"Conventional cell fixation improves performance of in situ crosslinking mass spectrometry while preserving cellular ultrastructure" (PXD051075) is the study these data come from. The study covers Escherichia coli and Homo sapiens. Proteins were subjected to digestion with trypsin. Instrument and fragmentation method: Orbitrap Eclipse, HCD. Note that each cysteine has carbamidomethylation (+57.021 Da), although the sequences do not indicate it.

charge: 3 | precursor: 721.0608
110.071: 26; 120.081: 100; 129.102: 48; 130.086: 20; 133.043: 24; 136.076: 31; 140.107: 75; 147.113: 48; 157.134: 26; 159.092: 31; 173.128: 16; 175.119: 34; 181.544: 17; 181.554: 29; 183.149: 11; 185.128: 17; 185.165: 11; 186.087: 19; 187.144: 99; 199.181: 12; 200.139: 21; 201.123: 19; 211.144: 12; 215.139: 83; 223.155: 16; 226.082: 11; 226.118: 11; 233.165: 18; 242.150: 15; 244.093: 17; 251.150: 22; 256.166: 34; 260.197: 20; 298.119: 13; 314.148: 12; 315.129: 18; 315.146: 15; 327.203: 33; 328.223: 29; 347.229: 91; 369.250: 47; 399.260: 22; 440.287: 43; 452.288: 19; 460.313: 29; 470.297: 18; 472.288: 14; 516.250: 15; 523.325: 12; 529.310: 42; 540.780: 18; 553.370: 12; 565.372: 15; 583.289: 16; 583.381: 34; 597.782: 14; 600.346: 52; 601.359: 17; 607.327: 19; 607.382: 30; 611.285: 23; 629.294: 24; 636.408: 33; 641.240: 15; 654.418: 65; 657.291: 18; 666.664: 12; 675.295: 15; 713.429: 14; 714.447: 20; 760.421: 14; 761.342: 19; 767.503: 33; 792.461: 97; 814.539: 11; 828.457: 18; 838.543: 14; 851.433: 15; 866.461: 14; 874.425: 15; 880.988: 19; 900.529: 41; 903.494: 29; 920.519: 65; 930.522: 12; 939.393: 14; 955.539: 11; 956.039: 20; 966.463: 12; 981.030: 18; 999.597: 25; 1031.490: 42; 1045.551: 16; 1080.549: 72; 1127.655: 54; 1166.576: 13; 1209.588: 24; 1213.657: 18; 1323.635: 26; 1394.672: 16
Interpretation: TLLAK(+56.03)AIANECQANFISIK, probable
Mods: propionylation on K5; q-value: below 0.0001; Observed mass: 2160.161 Da; Order not shown by the fragments: T1-L2, A13-N14
Peak assignments:
mz,ion
120.08,immonium F
129.10,y1-H2O+
130.09,y1-NH3+
133.04,immonium C(cam)
147.11,y1+
157.13,internal LA-CO
173.13,internal IS-CO
185.13,internal LA
186.09,internal AN
187.14,a2+
201.12,internal IS
215.14,b2+
226.08,internal NE-H2O
244.09,internal NE
256.17,internal AK(+56.03)
260.20,y2+
314.15,internal QAN
315.13,internal ANE
327.20,internal AK(+56.03)A
328.22,b3+
347.23,y3+
369.25,internal LAK(+56.03)
399.26,b4+
440.29,internal LAK(+56.03)A
460.31,y4+
540.78,y9++
565.37,b5-H2O+
583.38,b5+
607.38,y5+
636.41,b6-H2O+
654.42,b6+
767.50,b7+
792.46,y7+
838.54,b8+
851.43,b15++
903.49,y8-NH3+
920.52,y8+
1080.55,y9+
1209.59,y10+
1323.64,y11+
1394.67,y12+